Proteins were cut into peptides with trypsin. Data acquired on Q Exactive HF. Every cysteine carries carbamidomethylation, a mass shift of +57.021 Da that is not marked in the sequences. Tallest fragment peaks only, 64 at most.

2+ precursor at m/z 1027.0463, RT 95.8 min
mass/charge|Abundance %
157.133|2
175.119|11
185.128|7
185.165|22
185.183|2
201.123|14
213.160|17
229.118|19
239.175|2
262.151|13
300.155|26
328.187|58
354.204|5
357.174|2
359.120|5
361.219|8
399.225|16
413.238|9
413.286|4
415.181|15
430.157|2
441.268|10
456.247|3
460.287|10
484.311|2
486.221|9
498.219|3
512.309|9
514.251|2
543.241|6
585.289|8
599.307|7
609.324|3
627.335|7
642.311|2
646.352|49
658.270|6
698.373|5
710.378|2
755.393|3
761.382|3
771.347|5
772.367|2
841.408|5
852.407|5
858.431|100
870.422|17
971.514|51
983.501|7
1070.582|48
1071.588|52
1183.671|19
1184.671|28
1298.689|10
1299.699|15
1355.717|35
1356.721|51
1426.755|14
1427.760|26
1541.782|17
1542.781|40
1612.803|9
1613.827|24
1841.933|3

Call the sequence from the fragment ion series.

The 2+ precursor ion, m/z 1027.0463, has neutral mass 2052.078 Da.

Starting from water plus a proton (19.018), the y series reads from the C-terminus:
y1 175.119: +156.101 = R
y2 262.151: +87.032 = S
y3 361.219: +99.068 = V
y4 460.287: +99.068 = V
y ion 646.352: +186.065 = a gap that fits W, or A + D, or E + G (order open)
y ion 761.382: +115.030 = D
y ion 858.431: +97.049 = P
y ion 971.514: +113.083 = L/I
y ion 1070.582: +99.068 = V
y ion 1183.671: +113.089 = L/I
y ion 1298.689: +115.018 = D
y ion 1355.717: +57.028 = G
y ion 1426.755: +71.038 = A
y ion 1541.782: +115.027 = D
y ion 1612.803: +71.021 = A
From the final y ion to the whole peptide (MH+): 440.28 = a gap, left open

b series | from N-terminus | start H+ (1.007):
b2 213.160: +212.153 = a gap that fits L/I + V (order open)
b3 328.187: +115.027 = D
b4 441.268: +113.081 = L/I
b5 512.309: +71.041 = A
b6 627.335: +115.026 = D
b7 698.373: +71.038 = A
b8 755.393: +57.020 = G
b9 870.422: +115.029 = D
b10 983.501: +113.079 = L/I

These steps get as far as [212.153]DLADAGDLVLPD[186.065]VVSR, leaving the gaps open. L stands for leucine or isoleucine, which have the same mass.

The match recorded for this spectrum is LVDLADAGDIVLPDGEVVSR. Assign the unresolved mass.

LV accounts for the 212.153 gap (calc. 212.152).
GE accounts for the 186.065 gap (calc. 186.064).
The whole peptide comes to 2052.074 Da, against 2052.078 measured.

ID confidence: secure
Peak identities: 157.133 (internal-LA-CO), 175.119 (y1), 185.128 (internal-LA), 185.165 (a2), 201.123 (internal-DL-CO), 213.160 (b2), 229.118 (internal-DL), 262.151 (y2), 300.155 (internal-DLA), 328.187 (b3), 357.174 (internal-AGDI), 359.120 (internal-DAGD), 361.219 (y3), 399.225 (internal-VDLA), 415.181 (internal-DLAD), 441.268 (b4), 460.287 (y4), 484.311 (a5), 498.219 (internal-PDGEV), 512.309 (b5), 609.324 (b6-H2O), 627.335 (b6), 646.352 (y6), 698.373 (b7), 755.393 (b8), 761.382 (y7), 841.408 (y8-NH3), 852.407 (b9-H2O), 858.431 (y8), 870.422 (b9), 971.514 (y9), 983.501 (b10), 1070.582 (y10), 1071.588 (y10 13C), 1183.671 (y11), 1298.689 (y12), 1299.699 (y12 13C), 1355.717 (y13), 1356.721 (y13 13C), 1426.755 (y14), 1541.782 (y15), 1612.803 (y16)